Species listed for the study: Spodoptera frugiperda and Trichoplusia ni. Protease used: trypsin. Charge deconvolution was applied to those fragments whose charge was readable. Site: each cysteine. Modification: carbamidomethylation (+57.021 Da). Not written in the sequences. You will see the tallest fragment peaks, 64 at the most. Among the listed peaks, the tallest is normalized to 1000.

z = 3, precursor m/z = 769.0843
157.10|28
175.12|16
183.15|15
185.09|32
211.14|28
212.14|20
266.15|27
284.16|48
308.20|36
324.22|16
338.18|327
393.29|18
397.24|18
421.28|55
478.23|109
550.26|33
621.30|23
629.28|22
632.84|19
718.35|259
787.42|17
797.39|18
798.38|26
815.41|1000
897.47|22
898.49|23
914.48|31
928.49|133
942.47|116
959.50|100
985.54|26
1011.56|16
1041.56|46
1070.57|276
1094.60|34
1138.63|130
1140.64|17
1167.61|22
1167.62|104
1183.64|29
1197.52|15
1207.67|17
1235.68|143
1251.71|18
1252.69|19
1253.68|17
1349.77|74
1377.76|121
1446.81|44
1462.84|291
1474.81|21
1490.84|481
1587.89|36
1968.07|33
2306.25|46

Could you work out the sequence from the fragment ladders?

Precursor at m/z 769.0843 and 3+, hence neutral mass 2304.231 Da.

In the y series, reading runs from the C-terminus and begins at water plus a proton (19.018):
y1 175.12: +156.10 = R
y2 338.18: +163.06 = Y
y4 550.26: +212.08 = possibly D + P (order not shown)
y5 621.30: +71.04 = A
y6 718.35: +97.05 = P
y7 815.41: +97.06 = P
y8 928.49: +113.08 = L/I
y9 1041.56: +113.07 = L/I
y10 1138.63: +97.07 = P
y11 1235.68: +97.05 = P
Remaining mass between the last y ion and MH+: 1069.56 = a gap (residues unknown)

b ions in order from the N-terminus, measured from a proton (1.007):
b2 185.09: +184.08 = possibly P + S (order not shown)
b3 284.16: +99.07 = V
b4 397.24: +113.08 = L/I
b(n) 942.47: +545.23 = a gap (residues unknown)
b(n) 1070.57: +128.10 = K
b(n) 1167.62: +97.05 = P
b(n) 1377.76: +210.14 = possibly L/I + P (order not shown)
b(n) 1490.84: +113.08 = L/I
b(n) 1587.89: +97.05 = P
b(n) 1968.07: +380.18 = a gap (residues unknown)
MH+ - H2O - last b ion: 319.16 = possibly R + Y (order not shown)

Reading, N- to C-terminus: [184.08 Da]VL[545.23 Da]KPPLLPPA[212.08 Da]YR (unresolved stretches are given as masses). L stands for leucine or isoleucine, which have the same mass.

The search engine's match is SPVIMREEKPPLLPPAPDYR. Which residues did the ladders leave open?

- SP: calculated 184.085, observed 184.08
- MREE: calculated 545.227, observed 545.23
- PD: calculated 212.080, observed 212.08
Calculated mass 2304.230 Da; observed 2304.231 Da.

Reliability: firm
Fragment annotation: 175.12: y1 | 338.18: y2 | 550.26: y4 | 621.30: y5 | 718.35: y6 | 815.41: y7 | 928.49: y8 | 1041.56: y9 | 1138.63: y10 | 1235.68: y11 | 1011.56: y17²⁺ | 185.09: b2 | 284.16: b3 | 397.24: b4 | 942.47: b8 | 1070.57: b9 | 1167.62: b10 | 632.84: b11²⁺ | 1377.76: b12 | 1490.84: b13 | 1587.89: b14 | 1968.07: b18 | 797.39: y7-H2O | 798.38: y7-NH3 | 1474.81: y13-H2O | 266.15: b3-H2O | 157.10: a2 | 914.48: a8 | 1462.84: a13 | 183.15: int PL-CO | 211.14: int PL | 308.20: int PPL | 421.28: int PPLL | 478.23: int PPAPD